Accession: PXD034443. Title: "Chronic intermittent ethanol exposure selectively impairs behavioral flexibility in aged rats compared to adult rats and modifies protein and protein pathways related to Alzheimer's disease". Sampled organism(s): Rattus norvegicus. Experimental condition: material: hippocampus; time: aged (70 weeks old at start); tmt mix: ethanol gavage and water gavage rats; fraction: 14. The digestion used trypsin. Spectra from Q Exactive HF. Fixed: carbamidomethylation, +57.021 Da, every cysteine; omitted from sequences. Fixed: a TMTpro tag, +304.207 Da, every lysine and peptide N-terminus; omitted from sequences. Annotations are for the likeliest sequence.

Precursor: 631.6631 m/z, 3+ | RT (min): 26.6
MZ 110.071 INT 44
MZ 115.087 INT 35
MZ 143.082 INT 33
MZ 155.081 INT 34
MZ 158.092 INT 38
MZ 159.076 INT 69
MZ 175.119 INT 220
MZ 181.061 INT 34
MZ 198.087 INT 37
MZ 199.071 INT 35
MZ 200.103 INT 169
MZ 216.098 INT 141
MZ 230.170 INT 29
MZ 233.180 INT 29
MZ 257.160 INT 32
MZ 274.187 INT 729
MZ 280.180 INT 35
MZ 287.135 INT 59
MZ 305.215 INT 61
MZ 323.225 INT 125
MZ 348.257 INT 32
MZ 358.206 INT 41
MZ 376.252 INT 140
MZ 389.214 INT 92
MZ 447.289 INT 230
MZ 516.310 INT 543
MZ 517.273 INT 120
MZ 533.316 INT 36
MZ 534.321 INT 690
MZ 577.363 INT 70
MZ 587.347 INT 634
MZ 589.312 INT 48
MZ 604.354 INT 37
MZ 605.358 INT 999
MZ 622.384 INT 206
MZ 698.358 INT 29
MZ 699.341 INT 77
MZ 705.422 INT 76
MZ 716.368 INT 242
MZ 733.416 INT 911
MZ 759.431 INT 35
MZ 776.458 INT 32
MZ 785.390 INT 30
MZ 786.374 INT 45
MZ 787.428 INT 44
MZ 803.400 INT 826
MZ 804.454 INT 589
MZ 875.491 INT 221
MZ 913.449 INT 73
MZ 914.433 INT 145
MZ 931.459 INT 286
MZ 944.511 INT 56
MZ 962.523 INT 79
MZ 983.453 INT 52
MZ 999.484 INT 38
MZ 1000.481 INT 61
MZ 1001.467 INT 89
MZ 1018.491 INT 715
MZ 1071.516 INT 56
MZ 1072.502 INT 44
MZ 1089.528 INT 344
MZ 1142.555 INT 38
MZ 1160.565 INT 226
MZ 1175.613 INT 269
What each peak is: y1+ +R = 175.119 | y2+ +V = 274.187 | y3+ +D = 389.214 | y4+ +Q = 517.273 | y6+ +QA = 716.368 | y7+ +S = 803.400 | y8+ +Q = 931.459 | y9+ +S = 1018.491 | y10+ +A = 1089.528 | y11+ +A = 1160.565 | b1+ +A = 376.252 | b2+ +A = 447.289 | b3+ +S = 534.321 | b4+ +A = 605.358 | b5+ +Q = 733.416 | b6+ +A = 804.454 | b7+ +A = 875.491 | b8+ +S = 962.523 | y1-NH3+ = 158.092 | y2-NH3+ = 257.160 | y6-H2O+ = 698.358 | y6-NH3+ = 699.341 | y7-H2O+ = 785.390 | y7-NH3+ = 786.374 | y8-H2O+ = 913.449 | y8-NH3+ = 914.433 | y9-H2O+ = 1000.481 | y9-NH3+ = 1001.467 | y10-H2O+ = 1071.516 | y10-NH3+ = 1072.502 | y11-H2O+ = 1142.555 | b3-H2O+ = 516.310 | b4-H2O+ = 587.347 | b6-NH3+ = 787.428 | b8-H2O+ = 944.511 | a1+ = 348.257 | a4+ = 577.363 | a5+ = 705.422 | a6+ = 776.458 | AA-CO internal = 115.087 | AA internal = 143.082 | AS internal = 159.076 | SQ-H2O internal = 198.087 | AQ internal = 200.103 | SQ internal = 216.098 | SAQ internal = 287.135 | tag ion = 305.215
Candidates, best first:
1) AASAQAASQSQAQDVR, firm
Mods: only the fixed ones | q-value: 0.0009 | Neutral mass: 1891.967 Da